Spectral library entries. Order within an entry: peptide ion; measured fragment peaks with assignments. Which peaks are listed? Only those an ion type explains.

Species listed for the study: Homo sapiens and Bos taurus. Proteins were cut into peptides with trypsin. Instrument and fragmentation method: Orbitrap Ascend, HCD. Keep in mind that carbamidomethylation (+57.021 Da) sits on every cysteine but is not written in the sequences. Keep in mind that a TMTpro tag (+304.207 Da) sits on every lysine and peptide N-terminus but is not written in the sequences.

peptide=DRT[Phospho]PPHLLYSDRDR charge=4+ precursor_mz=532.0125
136.075 5 imm(Y)
158.092 4 y1-NH3
175.118 44 y1
223.625 14 y3²⁺
235.117 11 internal PH
251.148 4 internal HL
288.673 10 b2²⁺
305.212 5 cleaved tag
330.191 68 b3-H3PO4²⁺
379.179 31 b3²⁺
420.239 11 b1
428.233 5 y3-H2O
495.772 9 b6-H3PO4²⁺
507.520 78 parent-H3PO4⁴⁺
507.771 100 parent-H3PO4⁴⁺ isotope
544.761 5 b6²⁺
587.799 8 y9²⁺
631.270 4 y5-NH3
636.323 15 y10²⁺
659.373 5 b3-H3PO4
675.845 14 y11-H2O²⁺
684.849 49 y11²⁺
794.339 6 y6-NH3
907.423 6 y7-NH3
1020.503 6 y8-NH3
ID confidence: 0.99